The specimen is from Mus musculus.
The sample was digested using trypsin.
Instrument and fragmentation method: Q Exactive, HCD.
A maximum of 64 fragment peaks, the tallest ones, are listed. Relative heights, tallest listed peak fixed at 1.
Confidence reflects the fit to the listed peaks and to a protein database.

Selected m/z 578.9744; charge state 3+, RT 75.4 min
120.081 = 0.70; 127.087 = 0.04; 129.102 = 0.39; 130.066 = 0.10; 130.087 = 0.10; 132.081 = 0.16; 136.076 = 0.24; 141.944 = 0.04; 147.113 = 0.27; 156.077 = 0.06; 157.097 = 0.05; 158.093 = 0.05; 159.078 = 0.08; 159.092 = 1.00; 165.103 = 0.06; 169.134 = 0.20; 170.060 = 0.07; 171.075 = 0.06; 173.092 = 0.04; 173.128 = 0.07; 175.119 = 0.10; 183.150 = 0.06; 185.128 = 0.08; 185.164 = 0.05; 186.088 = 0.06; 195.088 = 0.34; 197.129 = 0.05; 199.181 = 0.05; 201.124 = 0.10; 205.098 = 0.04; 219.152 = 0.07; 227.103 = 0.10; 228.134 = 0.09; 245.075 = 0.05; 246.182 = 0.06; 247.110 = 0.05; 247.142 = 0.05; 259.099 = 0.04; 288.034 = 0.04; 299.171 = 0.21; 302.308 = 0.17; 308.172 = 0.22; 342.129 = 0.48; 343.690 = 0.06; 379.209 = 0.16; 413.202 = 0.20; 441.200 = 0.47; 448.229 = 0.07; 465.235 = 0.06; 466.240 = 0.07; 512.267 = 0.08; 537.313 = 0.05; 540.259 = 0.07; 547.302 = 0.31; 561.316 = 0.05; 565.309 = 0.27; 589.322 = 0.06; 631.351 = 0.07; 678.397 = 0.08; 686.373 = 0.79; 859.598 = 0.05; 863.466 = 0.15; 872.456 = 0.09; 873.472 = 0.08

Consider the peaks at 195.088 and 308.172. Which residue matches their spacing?
The residue matching the gap of 113.084 is leucine or isoleucine (L/I), residue mass 113.084.

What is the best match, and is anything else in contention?
GHIASVLNAWPEDVVK
ID confidence: secure
Lower-ranked matches: -

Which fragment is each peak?
129.102  y1-H2O
130.087  y1-NH3
147.113  y1
158.093  int(NA-CO)
159.078  int(AS)
159.092  imm. W
173.128  y3 2+
185.128  int(IA)
186.088  int(NA)
195.088  b2
227.103  int(PE)
228.134  int(LN)
245.075  int(ED)
246.182  y2
299.171  int(LNA)
308.172  b3
342.129  int(PED)
343.690  y6 2+
379.209  b4
441.200  int(PEDV)
448.229  b5-H2O
466.240  b5
537.313  a6
547.302  b6-H2O
565.309  b6
589.322  y5
678.397  b7
686.373  y6
863.466  b9
872.456  y7

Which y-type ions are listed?
y1, y2, y3, y5, y6 and y7.

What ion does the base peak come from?
The ion imm. W gives the peak at m/z 159.092; it corresponds to the immonium ion of tryptophan.

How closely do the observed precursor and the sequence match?
From the calculated m/z, 578.9773, an error of -5.0 ppm follows.

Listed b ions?
b2, b3, b4, b5, b6, b7 and b9.